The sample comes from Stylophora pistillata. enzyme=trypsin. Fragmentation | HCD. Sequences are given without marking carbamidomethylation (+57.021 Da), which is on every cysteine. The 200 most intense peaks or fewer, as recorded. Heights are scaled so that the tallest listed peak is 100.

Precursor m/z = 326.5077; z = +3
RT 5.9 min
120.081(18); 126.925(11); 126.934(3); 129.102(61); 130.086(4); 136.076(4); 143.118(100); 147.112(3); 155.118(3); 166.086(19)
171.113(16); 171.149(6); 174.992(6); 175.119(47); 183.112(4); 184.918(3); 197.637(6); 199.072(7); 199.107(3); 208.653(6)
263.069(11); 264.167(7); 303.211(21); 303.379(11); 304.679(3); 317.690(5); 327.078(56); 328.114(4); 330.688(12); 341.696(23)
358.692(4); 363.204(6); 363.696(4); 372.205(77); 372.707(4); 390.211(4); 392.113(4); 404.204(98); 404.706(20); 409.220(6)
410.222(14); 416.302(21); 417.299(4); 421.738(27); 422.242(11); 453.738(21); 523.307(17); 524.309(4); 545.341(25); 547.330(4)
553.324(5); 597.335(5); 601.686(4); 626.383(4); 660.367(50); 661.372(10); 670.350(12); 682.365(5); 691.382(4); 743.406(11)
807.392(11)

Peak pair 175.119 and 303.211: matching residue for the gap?
Here the gap is 128.092, a match for lysine (K) with its residue mass of 128.095.

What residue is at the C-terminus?
R, that is, arginine.

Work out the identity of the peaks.
175.119 [y1 +R]; 303.211 [y2 +K]; 416.302 [y3 +L]; 208.653 [y3(2+)]; 545.341 [y4 +E]; 660.367 [y5 +D]; 330.688 [y5(2+)]; 807.392 [y6 +M[Oxidation]]; 404.204 [y6(2+)]; 453.738 [y7(2+) +V]; 171.113 [b2 +AV]; 264.167 [y4-18(2+)]; 743.406 [y6-64]; 372.205 [y6-64(2+)]; 421.738 [y7-64(2+)]; 143.118 [a2]; 263.069 [internal M[Oxidation]D]; 392.113 [internal M[Oxidation]DE]; 372.707 [y6-64(2+) iso1]; 404.706 [y6(2+) iso1]; 422.242 [y7-64(2+) iso1]; 661.372 [y5 iso1]

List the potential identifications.
AVM[Oxidation]DELKR
Match probability: 99%

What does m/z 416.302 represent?
That's y3 at m/z 416.302, in other words the last 3 residues (LKR), charge 1+.

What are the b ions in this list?
b2.

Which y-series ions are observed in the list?
y1, y2, y3, y4, y5, y6 and y7.

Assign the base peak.
The ion observed at m/z 143.118 is a2. It represents the first 2 residues (AV), charge 1+, minus CO.